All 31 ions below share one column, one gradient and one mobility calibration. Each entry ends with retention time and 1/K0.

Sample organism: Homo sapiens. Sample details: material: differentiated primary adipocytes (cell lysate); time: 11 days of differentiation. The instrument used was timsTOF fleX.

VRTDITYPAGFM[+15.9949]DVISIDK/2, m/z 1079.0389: 50.3 min, 1/K0 1.220
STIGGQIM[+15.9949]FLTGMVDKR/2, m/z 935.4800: 62.3 min, 1/K0 1.195
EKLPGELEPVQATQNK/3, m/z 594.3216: 19.1 min, 1/K0 0.811
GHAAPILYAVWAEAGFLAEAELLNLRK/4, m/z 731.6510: 80.5 min, 1/K0 0.958
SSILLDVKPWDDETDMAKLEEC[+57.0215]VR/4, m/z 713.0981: 60.3 min, 1/K0 0.919
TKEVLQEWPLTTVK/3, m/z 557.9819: 41.3 min, 1/K0 0.821
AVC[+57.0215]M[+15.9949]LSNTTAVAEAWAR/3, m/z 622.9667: 42.9 min, 1/K0 0.898
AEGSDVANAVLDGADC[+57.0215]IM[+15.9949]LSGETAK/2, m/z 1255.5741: 53.2 min, 1/K0 1.282
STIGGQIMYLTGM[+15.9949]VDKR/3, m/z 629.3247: 50.7 min, 1/K0 0.869
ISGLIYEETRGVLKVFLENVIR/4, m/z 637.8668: 80.0 min, 1/K0 0.894
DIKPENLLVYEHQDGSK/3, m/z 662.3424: 31.8 min, 1/K0 0.896
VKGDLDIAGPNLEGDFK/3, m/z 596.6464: 38.3 min, 1/K0 0.863
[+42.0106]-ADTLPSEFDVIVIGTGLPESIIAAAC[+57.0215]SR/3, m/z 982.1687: 81.5 min, 1/K0 1.202
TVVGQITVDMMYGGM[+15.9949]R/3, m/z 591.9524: 55.5 min, 1/K0 0.841
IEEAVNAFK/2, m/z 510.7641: 17.9 min, 1/K0 0.817
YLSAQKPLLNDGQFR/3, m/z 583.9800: 27.9 min, 1/K0 0.852
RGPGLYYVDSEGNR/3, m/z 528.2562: 17.8 min, 1/K0 0.758
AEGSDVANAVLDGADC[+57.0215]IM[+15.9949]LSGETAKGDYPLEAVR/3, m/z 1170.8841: 60.9 min, 1/K0 1.144
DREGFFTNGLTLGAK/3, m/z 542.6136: 43.7 min, 1/K0 0.778
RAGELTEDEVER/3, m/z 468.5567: 6.5 min, 1/K0 0.736
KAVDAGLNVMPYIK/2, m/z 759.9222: 38.5 min, 1/K0 1.022
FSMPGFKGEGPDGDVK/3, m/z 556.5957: 31.8 min, 1/K0 0.780
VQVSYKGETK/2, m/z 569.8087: 5.3 min, 1/K0 0.889
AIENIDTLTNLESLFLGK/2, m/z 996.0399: 80.0 min, 1/K0 1.175
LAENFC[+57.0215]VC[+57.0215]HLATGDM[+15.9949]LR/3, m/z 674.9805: 34.8 min, 1/K0 0.859
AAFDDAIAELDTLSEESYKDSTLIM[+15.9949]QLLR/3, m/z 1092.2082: 80.6 min, 1/K0 1.084
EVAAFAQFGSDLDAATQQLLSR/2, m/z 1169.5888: 79.7 min, 1/K0 1.247
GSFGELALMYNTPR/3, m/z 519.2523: 53.4 min, 1/K0 0.823
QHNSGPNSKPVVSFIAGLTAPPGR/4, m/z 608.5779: 47.6 min, 1/K0 0.897
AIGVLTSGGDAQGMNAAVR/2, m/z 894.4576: 29.9 min, 1/K0 1.074
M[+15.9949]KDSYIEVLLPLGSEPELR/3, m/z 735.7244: 61.9 min, 1/K0 0.901